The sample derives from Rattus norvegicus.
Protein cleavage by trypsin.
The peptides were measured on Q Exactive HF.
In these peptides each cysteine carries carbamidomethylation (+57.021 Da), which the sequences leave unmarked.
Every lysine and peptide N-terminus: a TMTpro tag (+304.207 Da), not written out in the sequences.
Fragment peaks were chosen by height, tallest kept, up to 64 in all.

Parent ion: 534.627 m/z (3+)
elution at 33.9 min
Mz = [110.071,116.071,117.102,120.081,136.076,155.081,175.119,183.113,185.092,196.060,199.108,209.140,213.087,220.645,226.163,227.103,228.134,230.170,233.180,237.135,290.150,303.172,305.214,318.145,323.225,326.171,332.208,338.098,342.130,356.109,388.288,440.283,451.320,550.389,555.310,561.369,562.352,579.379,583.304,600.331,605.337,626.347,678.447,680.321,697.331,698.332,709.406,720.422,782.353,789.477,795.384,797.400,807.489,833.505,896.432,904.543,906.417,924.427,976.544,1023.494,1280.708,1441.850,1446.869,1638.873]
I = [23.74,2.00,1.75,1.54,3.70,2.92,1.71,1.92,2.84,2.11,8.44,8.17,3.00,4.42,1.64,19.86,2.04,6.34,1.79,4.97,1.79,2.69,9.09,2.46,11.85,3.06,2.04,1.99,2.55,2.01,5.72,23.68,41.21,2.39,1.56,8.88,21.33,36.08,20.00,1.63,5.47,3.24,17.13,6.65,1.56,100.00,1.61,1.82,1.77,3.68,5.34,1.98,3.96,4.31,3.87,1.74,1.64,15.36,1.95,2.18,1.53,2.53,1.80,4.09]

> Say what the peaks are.
y(1) 451.320
y(1) 2+ 226.163
y(2) 579.379
y(3) 678.447
y(4) 807.489
y(5) 904.543
b(2) 583.304
b(3) 698.332
b(4) 795.384
b(5) 924.427
b(6) 1023.494
y(2)-H2O 561.369
y(2)-NH3 562.352
y(4)-H2O 789.477
b(3)-H2O 680.321
b(5)-H2O 906.417
a(1) 440.283
a(2) 555.310
a(5) 896.432
internal DP-CO 185.092
internal PE-CO 199.108
internal DP 213.087
internal PE 227.103
internal VQ 228.134
internal PEV 326.171
internal DPE 342.130
imm(Y) 136.076
cleaved tag 305.214

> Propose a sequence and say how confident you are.
#1 YDDPEVQK: 0.99